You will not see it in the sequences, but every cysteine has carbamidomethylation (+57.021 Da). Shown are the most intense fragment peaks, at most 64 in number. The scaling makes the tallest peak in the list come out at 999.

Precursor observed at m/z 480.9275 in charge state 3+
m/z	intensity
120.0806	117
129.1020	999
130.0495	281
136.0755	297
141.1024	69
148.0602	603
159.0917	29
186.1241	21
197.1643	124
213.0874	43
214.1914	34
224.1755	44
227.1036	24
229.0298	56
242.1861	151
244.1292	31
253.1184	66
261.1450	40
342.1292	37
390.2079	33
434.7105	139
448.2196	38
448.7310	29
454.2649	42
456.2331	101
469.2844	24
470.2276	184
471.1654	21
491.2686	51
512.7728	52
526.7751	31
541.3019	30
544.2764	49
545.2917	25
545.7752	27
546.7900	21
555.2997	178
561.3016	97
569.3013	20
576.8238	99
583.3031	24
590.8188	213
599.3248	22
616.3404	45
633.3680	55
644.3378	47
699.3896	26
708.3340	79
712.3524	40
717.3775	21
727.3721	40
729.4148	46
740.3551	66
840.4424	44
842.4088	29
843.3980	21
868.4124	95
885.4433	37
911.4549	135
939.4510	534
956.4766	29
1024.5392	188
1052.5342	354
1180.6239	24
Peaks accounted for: {"y1": 148.0602, "y2": 261.1450, "y5": 616.3404, "y6": 729.4148, "b2": 242.1861, "b4": 454.2649, "b5": 583.3031, "b6": 712.3524, "b8²⁺": 491.2686, "b9²⁺": 555.2997, "b10": 1180.6239, "b10²⁺": 590.8188, "y1-H2O": 130.0495, "y7-H2O": 840.4424, "b2-H2O": 224.1755, "b9-NH3²⁺": 546.7900, "a2": 214.1914, "int PDE": 342.1292, "int LRQA": 469.2844, "int PDEELR": 740.3551}
Top candidate: KIPDEELRQALE
Certainty: 99%
Could also be: none in contention
Formula: C62H105N17O22
Calculated monoisotopic mass: 1439.7620 Da
Mass error: -0.9 ppm
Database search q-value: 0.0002
Order not fixed by the main ion series: K1-I2, P3-D4

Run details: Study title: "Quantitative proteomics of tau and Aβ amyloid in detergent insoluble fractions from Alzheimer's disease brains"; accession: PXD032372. The material is from Homo sapiens. Conditions of this sample: material: frontal cortex; clinical group: Alzheimer's disease. Protease for the digest: Lys-N. Mass spectrometer: Orbitrap Eclipse. Fragmentation method: HCD.